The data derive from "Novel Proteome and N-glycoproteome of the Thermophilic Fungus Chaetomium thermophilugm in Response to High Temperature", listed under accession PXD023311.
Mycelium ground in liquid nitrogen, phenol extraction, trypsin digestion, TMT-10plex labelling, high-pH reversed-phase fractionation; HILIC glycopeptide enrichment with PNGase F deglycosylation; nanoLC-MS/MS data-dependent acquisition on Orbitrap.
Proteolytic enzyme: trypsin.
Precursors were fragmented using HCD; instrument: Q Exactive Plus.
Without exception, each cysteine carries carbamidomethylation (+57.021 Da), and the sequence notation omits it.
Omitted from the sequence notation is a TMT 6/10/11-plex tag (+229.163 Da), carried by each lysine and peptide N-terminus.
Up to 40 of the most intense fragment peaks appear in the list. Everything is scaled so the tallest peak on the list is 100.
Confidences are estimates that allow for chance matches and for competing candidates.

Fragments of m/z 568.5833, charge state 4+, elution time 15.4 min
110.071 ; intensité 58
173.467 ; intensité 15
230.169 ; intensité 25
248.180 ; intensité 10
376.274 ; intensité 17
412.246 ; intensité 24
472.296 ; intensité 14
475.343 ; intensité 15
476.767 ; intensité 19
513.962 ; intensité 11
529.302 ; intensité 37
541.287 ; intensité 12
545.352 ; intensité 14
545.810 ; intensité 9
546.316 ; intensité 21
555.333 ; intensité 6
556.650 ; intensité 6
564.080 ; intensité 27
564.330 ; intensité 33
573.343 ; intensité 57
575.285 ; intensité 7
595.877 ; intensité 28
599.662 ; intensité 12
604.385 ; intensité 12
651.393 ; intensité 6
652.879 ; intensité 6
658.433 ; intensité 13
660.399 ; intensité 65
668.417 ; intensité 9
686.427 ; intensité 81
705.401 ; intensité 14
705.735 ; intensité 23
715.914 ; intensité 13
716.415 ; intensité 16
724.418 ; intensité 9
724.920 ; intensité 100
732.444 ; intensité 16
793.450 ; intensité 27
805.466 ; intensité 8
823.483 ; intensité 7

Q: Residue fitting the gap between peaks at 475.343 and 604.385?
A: Subtraction gives 129.042, which matches the residue mass of glutamate (E) (129.043).

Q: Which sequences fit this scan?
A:
1. LETIHEETKQEVK: 99%

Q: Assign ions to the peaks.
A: 724.920 -> y8(2+), 686.427 -> b4, 660.399 -> y7(2+), 110.071 -> imm(H), 573.343 -> b3, 529.302 -> y9(3+), 564.330 -> prec-17(4+), 595.877 -> y6(2+), 564.080 -> prec-18(4+), 793.450 -> y9(2+), 230.169 -> intact tag, 412.246 -> b5(2+), 476.767 -> b6(2+), 376.274 -> y1, 716.415 -> int(ETKQ), 732.444 -> y4, 475.343 -> y2, 545.352 -> y5(2+), 472.296 -> b2, 658.433 -> a4, 715.914 -> y8-18(2+), 599.662 -> b11(3+), 541.287 -> b7(2+), 604.385 -> y3, 513.962 -> b9(3+), 668.417 -> b4-18, 823.483 -> b5, 651.393 -> y7-18(2+), 555.333 -> b3-18, 556.650 -> b10(3+)

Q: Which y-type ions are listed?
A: y1, y2, y3, y4, y5, y6, y7, y8 and y9.

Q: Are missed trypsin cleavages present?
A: Yes: after K9 (1 in all).